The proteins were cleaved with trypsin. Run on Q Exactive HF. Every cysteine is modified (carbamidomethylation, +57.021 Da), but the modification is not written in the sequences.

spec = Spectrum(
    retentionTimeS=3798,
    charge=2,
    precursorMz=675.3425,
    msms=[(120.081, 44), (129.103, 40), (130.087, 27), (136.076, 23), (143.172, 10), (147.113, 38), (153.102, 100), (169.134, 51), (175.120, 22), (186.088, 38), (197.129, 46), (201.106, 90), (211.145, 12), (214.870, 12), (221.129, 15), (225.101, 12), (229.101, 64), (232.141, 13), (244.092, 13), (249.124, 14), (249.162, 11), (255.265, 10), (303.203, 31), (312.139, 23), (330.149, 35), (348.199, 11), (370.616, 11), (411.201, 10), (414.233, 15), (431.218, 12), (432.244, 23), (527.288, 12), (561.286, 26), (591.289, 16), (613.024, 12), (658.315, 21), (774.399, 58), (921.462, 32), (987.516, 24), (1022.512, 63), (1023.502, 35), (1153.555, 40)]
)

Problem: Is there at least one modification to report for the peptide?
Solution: No.

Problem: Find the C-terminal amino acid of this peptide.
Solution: It is lysine (K).

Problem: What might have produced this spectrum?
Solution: VPMTFVNEEGVK - high, 99%

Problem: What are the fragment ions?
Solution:
201.106 int. PM-28
229.101 int. PM
1022.512 y9
774.399 y7
169.134 a2
197.129 b2
120.081 F immonium
129.103 y1-18
1153.555 y10
147.113 y1
330.149 int. PMT
921.462 y8
303.203 y3
130.087 y1-17
561.286 y5
312.139 int. PMT-18
432.244 y4
658.315 y6-17
221.129 int. TF-28
414.233 y4-18
249.124 int. TF
244.092 int. NE
411.201 b4-18